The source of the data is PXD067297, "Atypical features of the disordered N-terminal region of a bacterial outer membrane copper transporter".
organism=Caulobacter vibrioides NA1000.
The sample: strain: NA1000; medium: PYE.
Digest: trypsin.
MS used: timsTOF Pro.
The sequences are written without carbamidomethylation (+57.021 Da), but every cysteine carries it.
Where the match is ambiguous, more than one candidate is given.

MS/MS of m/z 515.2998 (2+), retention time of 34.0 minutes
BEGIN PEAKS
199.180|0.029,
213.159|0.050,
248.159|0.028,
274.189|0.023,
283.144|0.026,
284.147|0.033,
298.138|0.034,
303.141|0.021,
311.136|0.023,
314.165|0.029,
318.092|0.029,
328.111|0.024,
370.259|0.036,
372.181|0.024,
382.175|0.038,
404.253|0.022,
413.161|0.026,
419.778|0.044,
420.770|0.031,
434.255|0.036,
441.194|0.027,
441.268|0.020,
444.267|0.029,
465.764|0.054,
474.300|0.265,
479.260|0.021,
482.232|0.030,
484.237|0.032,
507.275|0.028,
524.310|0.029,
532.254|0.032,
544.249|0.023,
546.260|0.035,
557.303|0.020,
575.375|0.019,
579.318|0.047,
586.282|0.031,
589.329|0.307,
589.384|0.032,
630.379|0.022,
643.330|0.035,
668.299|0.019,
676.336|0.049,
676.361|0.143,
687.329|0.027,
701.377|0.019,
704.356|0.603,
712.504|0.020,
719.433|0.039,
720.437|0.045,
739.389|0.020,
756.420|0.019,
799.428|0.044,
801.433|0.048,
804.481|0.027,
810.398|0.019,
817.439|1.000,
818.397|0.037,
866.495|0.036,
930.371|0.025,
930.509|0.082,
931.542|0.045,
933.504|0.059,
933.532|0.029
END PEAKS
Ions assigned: y2 274.189, y4 474.300, y5 589.329, y6 704.356, y7 817.439, y8 930.509, y8^2+ 465.764, b2 213.159, b4 441.268, b6 643.330, b7 756.420, y6-NH3 687.329, y7-H2O 799.428, int(DDS) 318.092
Potential peptides:
* VLIDDSIVR (99%)
Precursor mass error: -1.5 ppm; Matched intensity: 61%; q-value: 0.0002; Cleavage: one end was not made by the enzyme